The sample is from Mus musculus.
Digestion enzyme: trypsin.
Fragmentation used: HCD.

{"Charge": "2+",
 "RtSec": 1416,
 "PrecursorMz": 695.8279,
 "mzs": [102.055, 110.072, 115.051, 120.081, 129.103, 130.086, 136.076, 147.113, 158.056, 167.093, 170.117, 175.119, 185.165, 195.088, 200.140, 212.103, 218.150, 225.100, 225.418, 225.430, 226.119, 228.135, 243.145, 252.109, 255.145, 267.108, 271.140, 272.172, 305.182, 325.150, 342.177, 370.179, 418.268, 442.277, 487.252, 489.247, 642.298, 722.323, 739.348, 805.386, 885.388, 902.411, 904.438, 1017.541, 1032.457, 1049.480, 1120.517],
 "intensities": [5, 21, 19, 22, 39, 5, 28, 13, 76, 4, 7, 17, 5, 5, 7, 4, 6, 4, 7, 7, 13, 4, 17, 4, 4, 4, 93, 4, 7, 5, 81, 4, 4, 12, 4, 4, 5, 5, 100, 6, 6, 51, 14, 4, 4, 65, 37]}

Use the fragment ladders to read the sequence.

In neutral form, the 2+ precursor at m/z 695.8279 has a mass of 1389.641 Da.

y series, C-terminal end first, starting from the mass of water plus a proton (19.018):
y1 175.119: +156.101 = R
y? 642.298: +467.179 = a gap, left open
y? 739.348: +97.050 = P
y? 902.411: +163.063 = Y
y? 1049.480: +147.069 = F
y? 1120.517: +71.037 = A
End of the y ladder to MH+: 270.13 = tentatively N + R, order unknown

Reading the b ions from the N-terminus, with a proton (1.007) as the start:
b1 158.056: +157.049 = N with the terminal +43.01
b2 271.140: +113.084 = L/I
b3 342.177: +71.037 = A
b4 489.247: +147.070 = F

Result: [+43.0058]-NLAFYP[467.179]R, incomplete where a mass is shown. Any L could be I.

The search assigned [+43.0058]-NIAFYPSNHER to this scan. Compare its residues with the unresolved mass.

Gap 467.179 -> SNHE (467.176)
The whole peptide comes to 1389.643 Da, against 1389.641 measured.

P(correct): 90%
Fragment ions:
mz,ion
102.055,imm. E
110.072,imm. H
120.081,imm. F
136.076,imm. Y
158.056,b1
175.119,y1
243.145,a2
252.109,NH internal
267.108,HE internal
271.140,b2
325.150,b3-NH3
342.177,b3
370.179,y6²⁺
489.247,b4
642.298,y5
722.323,y6-NH3
739.348,y6
885.388,y7-NH3
902.411,y7
1032.457,y8-NH3
1049.480,y8
1120.517,y9